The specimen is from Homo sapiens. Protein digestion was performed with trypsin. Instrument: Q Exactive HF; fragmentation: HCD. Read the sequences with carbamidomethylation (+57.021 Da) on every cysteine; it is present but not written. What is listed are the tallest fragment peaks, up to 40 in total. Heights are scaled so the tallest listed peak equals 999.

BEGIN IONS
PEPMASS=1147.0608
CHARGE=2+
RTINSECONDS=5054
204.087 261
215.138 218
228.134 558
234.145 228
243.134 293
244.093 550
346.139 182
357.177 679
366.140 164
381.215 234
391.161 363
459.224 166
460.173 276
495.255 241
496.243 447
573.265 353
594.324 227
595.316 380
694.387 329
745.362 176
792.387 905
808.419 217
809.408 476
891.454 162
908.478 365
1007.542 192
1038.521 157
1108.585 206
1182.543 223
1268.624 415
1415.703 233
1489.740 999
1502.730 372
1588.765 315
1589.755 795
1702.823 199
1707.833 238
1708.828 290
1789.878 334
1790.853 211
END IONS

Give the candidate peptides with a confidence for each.
- INEFSISSFCTVVDVVN[Deamidated]FSK (prob. 0.98)

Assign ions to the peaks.
228.13: b2; 234.15: y2; 244.09: int(NE); 357.18: b3; 381.22: y3; 391.16: int(NEF); 496.24: y4; 573.27: b5-H2O; 595.32: y5; 694.39: y6; 792.39: y7-NH3; 809.41: y7; 891.45: y8-NH3; 908.48: y8; 1007.54: y9; 1108.59: y10; 1268.62: y11; 1415.70: y12; 1502.73: y13; 1589.76: y14; 1702.82: y15; 1789.88: y16

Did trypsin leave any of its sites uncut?
It has none.

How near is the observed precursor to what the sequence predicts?
Calculated m/z 1147.0565 implies an error of +3.8 ppm.

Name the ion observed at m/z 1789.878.
The ion at m/z 1789.878 is y16, corresponding to the last 16 residues (SISSFCTVVDVVNFSK), charge 1+.

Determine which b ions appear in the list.
b2 and b3.